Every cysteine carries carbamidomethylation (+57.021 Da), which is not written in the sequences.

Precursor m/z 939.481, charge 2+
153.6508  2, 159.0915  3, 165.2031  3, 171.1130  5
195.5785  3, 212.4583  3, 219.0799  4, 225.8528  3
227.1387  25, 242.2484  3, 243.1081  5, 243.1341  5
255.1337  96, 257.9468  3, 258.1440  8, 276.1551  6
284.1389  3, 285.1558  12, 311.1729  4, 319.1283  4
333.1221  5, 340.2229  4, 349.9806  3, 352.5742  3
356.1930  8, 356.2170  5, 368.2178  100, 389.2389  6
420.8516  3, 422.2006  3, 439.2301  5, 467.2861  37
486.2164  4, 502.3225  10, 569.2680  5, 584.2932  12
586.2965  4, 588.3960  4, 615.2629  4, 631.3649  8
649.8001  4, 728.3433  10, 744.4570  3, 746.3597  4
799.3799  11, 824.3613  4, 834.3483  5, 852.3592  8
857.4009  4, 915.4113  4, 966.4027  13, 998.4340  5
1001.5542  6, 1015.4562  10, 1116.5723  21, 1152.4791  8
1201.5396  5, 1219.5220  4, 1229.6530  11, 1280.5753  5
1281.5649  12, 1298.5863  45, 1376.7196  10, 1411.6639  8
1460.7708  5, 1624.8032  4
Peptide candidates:
  [+26.0157]-VELVLPWTDNTHNWK (confidence 0.45)
  [+26.0157]-VEIVLPWTDNTHNWK (confidence 0.45)
Mass alone cannot separate the I and L versions.
Neutral mass: 1876.947 Da
Fragment matches (best match): imm. W = 159.0915 | a2 = 227.1387 | int(EL) = 243.1341 | b2 = 255.1337 | int(PW) = 284.1389 | a3 = 340.2229 | b3 = 368.2178 | b4 = 467.2861 | y4 = 584.2932 | y10^2 = 649.8001 | y6 = 799.3799 | y8-NH3 = 998.4340 | y8 = 1015.4562 | y9 = 1201.5396 | y10-H2O = 1280.5753 | y10-NH3 = 1281.5649 | y10 = 1298.5863 | y11 = 1411.6639

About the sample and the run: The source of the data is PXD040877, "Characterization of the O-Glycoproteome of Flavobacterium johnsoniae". In terms of species, the sample is from Flavobacterium johnsoniae UW101. Sample details: strain: UW101; extract: SDS-PAGE gel bands, trypsin digest. Digestion of the proteins employed trypsin. Analysis was carried out on Orbitrap Fusion Lumos.